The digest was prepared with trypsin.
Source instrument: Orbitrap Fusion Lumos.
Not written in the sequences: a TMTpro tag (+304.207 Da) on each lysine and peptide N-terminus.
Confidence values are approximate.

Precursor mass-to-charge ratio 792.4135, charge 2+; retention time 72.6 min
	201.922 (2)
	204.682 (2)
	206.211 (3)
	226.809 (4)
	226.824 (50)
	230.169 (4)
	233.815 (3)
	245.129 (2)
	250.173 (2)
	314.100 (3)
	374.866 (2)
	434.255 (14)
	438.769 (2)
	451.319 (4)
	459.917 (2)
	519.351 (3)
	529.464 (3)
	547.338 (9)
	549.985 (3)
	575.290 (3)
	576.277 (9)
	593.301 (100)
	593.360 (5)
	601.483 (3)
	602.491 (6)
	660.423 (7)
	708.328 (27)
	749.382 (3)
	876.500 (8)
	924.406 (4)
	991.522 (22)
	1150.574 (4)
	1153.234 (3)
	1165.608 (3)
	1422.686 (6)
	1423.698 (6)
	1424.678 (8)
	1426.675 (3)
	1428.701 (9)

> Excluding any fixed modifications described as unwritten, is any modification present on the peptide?
Yes, the peptide carries deamidation on N5.

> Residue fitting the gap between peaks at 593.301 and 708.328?
The peaks are 115.027 apart, matching aspartate (D) with residue mass 115.027.

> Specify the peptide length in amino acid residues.
Residues: 11.

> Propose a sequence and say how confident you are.
ELLTN[Deamidated]DPFSSR 98%

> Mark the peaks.
245.129,internal-PF
434.255,b1
547.338,b2
575.290,y5-H2O
576.277,y5-NH3
593.301,y5
660.423,b3
708.328,y6
876.500,b5
924.406,y8
991.522,b6
1150.574,y10

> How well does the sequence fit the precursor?
The computed m/z is 792.4154; the error is therefore -2.5 ppm.